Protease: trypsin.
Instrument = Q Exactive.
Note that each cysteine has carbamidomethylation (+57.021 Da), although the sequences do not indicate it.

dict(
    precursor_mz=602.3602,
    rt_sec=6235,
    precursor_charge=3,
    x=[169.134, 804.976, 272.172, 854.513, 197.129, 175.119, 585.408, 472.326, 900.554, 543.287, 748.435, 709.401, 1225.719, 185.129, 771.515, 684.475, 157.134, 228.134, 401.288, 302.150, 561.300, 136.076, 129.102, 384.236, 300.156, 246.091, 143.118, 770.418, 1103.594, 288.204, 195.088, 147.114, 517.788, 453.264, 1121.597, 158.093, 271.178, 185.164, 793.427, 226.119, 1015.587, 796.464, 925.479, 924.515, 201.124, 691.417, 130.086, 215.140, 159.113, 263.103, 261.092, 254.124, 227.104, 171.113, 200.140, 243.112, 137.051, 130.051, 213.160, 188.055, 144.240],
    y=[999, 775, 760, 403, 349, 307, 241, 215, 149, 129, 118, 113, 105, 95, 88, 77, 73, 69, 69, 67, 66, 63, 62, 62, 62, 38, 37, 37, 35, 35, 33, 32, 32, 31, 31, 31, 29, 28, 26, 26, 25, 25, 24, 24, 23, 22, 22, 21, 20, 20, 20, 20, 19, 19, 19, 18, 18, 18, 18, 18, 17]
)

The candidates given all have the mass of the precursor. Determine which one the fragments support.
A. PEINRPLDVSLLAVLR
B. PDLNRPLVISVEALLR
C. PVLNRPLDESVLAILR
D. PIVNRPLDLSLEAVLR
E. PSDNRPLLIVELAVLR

C, PVLNRPLDESVLAILR. Series b and y, matched ions: 9 for A, 7 for B, 19 for C, 9 for D and 3 for E.

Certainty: 0.99
Explained peaks:
157.134 → internal-LA-CO
158.093 → y1-NH3
169.134 → a2
175.119 → y1
185.129 → internal-LA
185.164 → internal-VL-CO
197.129 → b2
200.140 → internal-LN-CO
213.160 → internal-VL
228.134 → internal-LN
271.178 → y2-NH3
288.204 → y2
384.236 → internal-LNR
401.288 → y3
453.264 → b8(2+)
472.326 → y4
517.788 → b9(2+)
561.300 → b10(2+)
585.408 → y5
684.475 → y6
691.417 → y12(2+)
748.435 → y13(2+)
771.515 → y7
796.464 → y14-NH3(2+)
804.976 → y14(2+)
854.513 → y15(2+)
900.554 → y8
1015.587 → y9
1103.594 → b10-H2O
1121.597 → b10
1225.719 → y11